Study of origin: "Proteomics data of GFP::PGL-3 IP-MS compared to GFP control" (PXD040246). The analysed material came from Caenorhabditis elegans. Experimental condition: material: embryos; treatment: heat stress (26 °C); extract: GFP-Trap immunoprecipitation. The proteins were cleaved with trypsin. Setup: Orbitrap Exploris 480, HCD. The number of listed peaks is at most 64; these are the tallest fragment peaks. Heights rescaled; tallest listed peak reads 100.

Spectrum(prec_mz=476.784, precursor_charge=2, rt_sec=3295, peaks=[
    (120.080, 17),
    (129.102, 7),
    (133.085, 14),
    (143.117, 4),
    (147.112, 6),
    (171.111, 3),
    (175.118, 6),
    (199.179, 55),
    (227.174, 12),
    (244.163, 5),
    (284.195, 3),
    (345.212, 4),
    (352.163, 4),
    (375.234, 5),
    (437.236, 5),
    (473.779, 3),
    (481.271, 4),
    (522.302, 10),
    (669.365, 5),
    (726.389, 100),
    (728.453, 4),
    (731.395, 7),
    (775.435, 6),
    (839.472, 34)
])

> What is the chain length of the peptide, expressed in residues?
It has 8 residues.

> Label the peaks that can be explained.
175.12 = y1 +R, 375.23 = y3 +LS, 522.30 = y4 +F, 669.37 = y5 +F, 726.39 = y6 +G, 839.47 = y7 +L, 227.17 = b2 +IL, 284.20 = b3 +G, 199.18 = a2, 143.12 = internal LG-CO, 171.11 = internal LG, 352.16 = internal GFF, 120.08 = immonium F

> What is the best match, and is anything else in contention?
{"ILGFFLSR": 0.99}

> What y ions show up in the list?
y1, y3, y4, y5, y6 and y7.

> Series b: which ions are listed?
b2 and b3.

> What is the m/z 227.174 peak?
Peak at m/z 227.174, assigned b2: the first 2 residues (IL), charge 1+.